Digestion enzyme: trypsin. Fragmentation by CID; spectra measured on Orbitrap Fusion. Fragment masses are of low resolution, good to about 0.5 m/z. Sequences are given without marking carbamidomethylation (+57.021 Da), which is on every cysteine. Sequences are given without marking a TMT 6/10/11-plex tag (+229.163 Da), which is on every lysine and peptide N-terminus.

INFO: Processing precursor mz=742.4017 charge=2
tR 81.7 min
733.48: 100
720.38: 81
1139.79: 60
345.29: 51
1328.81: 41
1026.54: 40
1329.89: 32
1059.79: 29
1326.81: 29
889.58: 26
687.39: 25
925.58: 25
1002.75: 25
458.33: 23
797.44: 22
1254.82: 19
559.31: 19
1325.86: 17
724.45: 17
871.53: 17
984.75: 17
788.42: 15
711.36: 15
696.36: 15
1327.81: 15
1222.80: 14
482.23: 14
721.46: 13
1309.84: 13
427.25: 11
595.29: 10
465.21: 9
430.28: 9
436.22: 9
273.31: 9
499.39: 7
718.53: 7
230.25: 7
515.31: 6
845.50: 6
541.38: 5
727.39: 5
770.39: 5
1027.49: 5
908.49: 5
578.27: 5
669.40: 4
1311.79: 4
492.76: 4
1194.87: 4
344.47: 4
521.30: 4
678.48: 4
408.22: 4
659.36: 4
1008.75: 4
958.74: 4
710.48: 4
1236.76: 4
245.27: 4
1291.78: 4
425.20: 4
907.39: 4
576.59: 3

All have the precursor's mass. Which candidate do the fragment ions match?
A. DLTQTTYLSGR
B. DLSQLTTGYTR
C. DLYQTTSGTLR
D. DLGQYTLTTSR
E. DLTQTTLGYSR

E, which is DLTQTTLGYSR.

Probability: 0.99
Peak assignments:
y2-NH3 245.27
b1 345.29
y3-NH3 408.22
y3 425.20
a2 430.28
b2 458.33
y4-NH3 465.21
y4 482.23
b3-H2O 541.38
b3 559.31
y5-NH3 578.27
y5 595.29
a4 659.36
b4-H2O 669.40
y6-H2O 678.48
b4 687.39
y6 696.36
precursor-H2O++ 733.48
b5-H2O 770.39
b5 788.42
y7 797.44
b6-H2O 871.53
b6 889.58
y8-H2O 907.39
y8-NH3 908.49
y8 925.58
b7-H2O 984.75
b7 1002.75
y9-H2O 1008.75
y9 1026.54
y9 M+1 1027.49
b8 1059.79
y10 1139.79
b9 1222.80
b10-H2O 1291.78
b10 1309.84